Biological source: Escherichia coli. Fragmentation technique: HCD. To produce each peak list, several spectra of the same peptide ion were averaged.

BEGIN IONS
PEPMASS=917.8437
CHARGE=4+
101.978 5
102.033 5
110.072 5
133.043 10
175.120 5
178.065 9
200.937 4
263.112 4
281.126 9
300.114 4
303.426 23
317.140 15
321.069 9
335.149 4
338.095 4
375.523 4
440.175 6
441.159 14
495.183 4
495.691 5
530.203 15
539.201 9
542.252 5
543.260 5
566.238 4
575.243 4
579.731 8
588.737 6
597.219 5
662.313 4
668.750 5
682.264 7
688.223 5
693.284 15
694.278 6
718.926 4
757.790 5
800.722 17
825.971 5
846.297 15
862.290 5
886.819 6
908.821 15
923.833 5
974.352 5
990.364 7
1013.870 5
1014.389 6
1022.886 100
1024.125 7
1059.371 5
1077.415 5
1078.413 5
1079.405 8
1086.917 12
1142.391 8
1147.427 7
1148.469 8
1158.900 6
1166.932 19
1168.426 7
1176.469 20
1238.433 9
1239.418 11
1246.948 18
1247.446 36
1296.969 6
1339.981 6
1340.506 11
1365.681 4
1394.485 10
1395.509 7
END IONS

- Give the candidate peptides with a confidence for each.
  1. C[Carbamidomethyl]RPQC[Carbamidomethyl]C[Carbamidomethyl]QSVC[Carbamidomethyl]C[Carbamidomethyl]QPTC[Carbamidomethyl]C[Carbamidomethyl]RPQC[Carbamidomethyl]C[Carbamidomethyl]QTTC[Carbamidomethyl]C[Carbamidomethyl]R 0.99

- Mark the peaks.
  175.12 y_1 +R, 335.15 y_2 +C[Carbamidomethyl], 495.18 y_3 +C[Carbamidomethyl], 923.83 y_13++, 974.35 y_14++ +T, 1022.89 y_15++ +P, 682.26 y_15+++, 1086.92 y_16++ +Q, 1166.93 y_17++ +C[Carbamidomethyl], 1246.95 y_18++ +C[Carbamidomethyl], 1339.98 y_20++ +SV, 317.14 b_2 +C[Carbamidomethyl]R, 542.25 b_4 +PQ, 862.29 b_6 +C[Carbamidomethyl]C[Carbamidomethyl], 990.36 b_7 +Q, 495.69 b_7++, 1077.42 b_8 +S, 539.20 b_8++, 1176.47 b_9 +V, 588.74 b_9++, 668.75 b_10++ +C[Carbamidomethyl], 1013.87 y_15-H2O++, 1014.39 y_15-NH3++, 1078.41 y_16-NH3++, 1238.43 y_18-NH3++, 1395.51 y_21-NH3++, 300.11 b_2-NH3, 263.11 b_4-NH3++, 1059.37 b_8-H2O, 530.20 b_8-H2O++, 579.73 b_9-H2O++, 133.04 a_1, 1148.47 a_9, 321.07 int C[Carbamidomethyl]C[Carbamidomethyl], 1247.45 y_18++ isotope

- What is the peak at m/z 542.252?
  That peak, m/z 542.252, is b_4: the first 4 residues (CRPQ), charge 1+.